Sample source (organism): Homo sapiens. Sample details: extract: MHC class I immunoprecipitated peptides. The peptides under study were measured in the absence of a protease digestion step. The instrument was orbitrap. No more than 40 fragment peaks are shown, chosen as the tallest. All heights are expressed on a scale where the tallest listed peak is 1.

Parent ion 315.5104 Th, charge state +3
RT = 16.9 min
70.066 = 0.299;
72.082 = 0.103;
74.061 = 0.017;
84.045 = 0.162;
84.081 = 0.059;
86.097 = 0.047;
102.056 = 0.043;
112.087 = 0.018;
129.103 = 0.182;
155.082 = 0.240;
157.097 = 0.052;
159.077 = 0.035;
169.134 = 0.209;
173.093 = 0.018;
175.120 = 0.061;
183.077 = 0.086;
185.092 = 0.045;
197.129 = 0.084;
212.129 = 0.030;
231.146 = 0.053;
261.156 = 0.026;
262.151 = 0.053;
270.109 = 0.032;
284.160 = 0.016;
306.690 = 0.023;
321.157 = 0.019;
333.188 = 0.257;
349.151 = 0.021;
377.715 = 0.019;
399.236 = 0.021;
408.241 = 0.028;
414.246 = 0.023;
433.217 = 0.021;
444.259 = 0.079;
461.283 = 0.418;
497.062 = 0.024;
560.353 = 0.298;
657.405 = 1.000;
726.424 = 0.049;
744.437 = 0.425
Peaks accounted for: 657.41 y6; 744.44 y7; 461.28 y4; 70.07 imm. P; 560.35 y5; 333.19 y3; 169.13 int(PV-CO); 84.05 imm. E-H2O; 72.08 imm. V; 183.08 b2-H2O; 197.13 int(PV); 444.26 y4-NH3; 175.12 y1; 84.08 imm. K-NH3; 231.15 y4^2; 262.15 y2; 157.10 int(SP-CO); 726.42 y7-H2O; 185.09 int(SP); 102.06 a1; 159.08 int(AS); 270.11 b3-H2O; 408.24 y8^2; 399.24 y8-H2O^2; 173.09 a2; 112.09 imm. R-NH3; 284.16 int(SPV)
Assignment: EASPVKASR [almost certain, 99%]
Molecular formula: C39H69N13O14
Precursor mass error: +0.7 ppm
Bonds covered: 8 of 8
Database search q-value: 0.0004
Protein match: Uncharacterized protein C15orf39 (C15orf39, Q6ZRI6)
Residues: 584-592
Precursor neutral mass: 943.509 Da
Stretches of unproven order: none